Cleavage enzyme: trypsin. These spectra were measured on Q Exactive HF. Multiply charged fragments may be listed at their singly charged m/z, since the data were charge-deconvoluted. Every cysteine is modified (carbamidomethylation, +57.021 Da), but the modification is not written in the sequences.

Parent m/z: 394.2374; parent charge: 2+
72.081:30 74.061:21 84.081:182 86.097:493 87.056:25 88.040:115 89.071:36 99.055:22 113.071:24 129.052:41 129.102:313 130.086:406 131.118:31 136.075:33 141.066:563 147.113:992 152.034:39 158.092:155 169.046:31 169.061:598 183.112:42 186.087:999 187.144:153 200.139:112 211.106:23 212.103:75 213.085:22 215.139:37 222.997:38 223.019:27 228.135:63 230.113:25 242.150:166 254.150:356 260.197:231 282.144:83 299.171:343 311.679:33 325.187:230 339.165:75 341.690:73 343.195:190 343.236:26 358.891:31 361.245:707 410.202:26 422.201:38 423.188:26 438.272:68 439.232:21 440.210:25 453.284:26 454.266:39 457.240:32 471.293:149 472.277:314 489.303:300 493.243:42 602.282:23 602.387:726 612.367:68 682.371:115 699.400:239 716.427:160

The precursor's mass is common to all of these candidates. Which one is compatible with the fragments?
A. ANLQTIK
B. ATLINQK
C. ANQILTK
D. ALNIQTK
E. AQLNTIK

(A)
Matched fragment ions of the b and y series: 8 for A, 2 for B, 5 for C, 4 for D and 4 for E.

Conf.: 99%
Matched peaks: 147.11 is y1, 260.20 is y2, 361.25 is y3, 489.30 is y4, 602.39 is y5, 716.43 is y6, 186.09 is b2, 299.17 is b3, 129.10 is y1-H2O, 130.09 is y1-NH3, 343.24 is y3-H2O, 471.29 is y4-H2O, 472.28 is y4-NH3, 699.40 is y6-NH3, 169.06 is b2-NH3, 282.14 is b3-NH3, 410.20 is b4-NH3, 158.09 is a2, 187.14 is int. TI-CO, 200.14 is int. NL-CO, 212.10 is int. QT-H2O, 215.14 is int. TI, 228.14 is int. NL, 230.11 is int. QT, 242.15 is int. LQ, 325.19 is int. LQT-H2O, 343.20 is int. LQT, 457.24 is int. NLQT, 74.06 is T immonium, 84.08 is K-NH3 immonium, 86.10 is L/I immonium, 87.06 is N immonium